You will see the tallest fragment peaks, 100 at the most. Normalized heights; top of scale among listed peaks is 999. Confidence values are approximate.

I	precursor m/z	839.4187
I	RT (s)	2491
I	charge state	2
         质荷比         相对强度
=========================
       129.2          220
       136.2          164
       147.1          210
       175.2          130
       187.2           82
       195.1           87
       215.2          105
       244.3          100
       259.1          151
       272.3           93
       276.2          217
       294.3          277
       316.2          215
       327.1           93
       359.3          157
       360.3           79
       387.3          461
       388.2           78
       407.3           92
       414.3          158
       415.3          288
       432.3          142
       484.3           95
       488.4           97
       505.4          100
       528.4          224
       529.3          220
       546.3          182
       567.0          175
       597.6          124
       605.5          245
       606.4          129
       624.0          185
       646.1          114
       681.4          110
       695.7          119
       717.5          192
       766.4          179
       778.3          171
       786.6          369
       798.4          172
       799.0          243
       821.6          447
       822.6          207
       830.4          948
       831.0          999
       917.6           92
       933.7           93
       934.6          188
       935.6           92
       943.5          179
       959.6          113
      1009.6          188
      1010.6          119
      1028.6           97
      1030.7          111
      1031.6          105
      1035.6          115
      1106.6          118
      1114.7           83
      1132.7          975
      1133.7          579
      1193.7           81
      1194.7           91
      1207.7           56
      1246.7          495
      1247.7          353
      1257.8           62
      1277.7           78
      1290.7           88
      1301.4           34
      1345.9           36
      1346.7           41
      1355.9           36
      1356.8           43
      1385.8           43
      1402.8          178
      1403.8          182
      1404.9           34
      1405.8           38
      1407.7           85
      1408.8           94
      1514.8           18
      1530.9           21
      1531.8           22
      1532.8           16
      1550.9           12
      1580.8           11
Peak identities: 147.1 = y1; 294.3 = y2; 407.3 = y3; 605.5 = y5; 934.6 = y8; 1035.6 = y9; 1132.7 = y10; 567.0 = y10 2+; 1246.7 = y11; 624.0 = y11 2+; 1345.9 = y12; 1402.8 = y13; 432.3 = b4; 546.3 = b5; 959.6 = b9; 1531.8 = b14; 129.2 = y1-H2O; 917.6 = y8-NH3; 1385.8 = y13-NH3; 259.1 = b2-NH3; 316.2 = b3-NH3; 414.3 = b4-H2O; 415.3 = b4-NH3; 1514.8 = b14-NH3; 1356.8 = a13; 276.2 = b2 or y2-H2O; 830.4 = parent-H2O 2+; 606.4 = y5 isotope; 935.6 = y8 isotope; 1133.7 = y10 isotope; 1247.7 = y11 isotope; 1403.8 = y13 isotope
Suggested sequence: QM(ox)GVNPTSQNPTLFK, probability 0.99
Mods: oxidation on M2
Elemental formula: C72H116N20O24S
Calculated mass: 1676.8192 Da
Matched intensity: 49%
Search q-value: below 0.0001

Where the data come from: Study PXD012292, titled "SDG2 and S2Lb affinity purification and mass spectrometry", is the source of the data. Sample organism: Arabidopsis thaliana. The sample: material: seedlings; time: 10 days old. Enzymatic digestion was performed using trypsin. The mass spectrometer was Orbitrap Fusion. The fragment scans are low resolution (about ±0.5 m/z).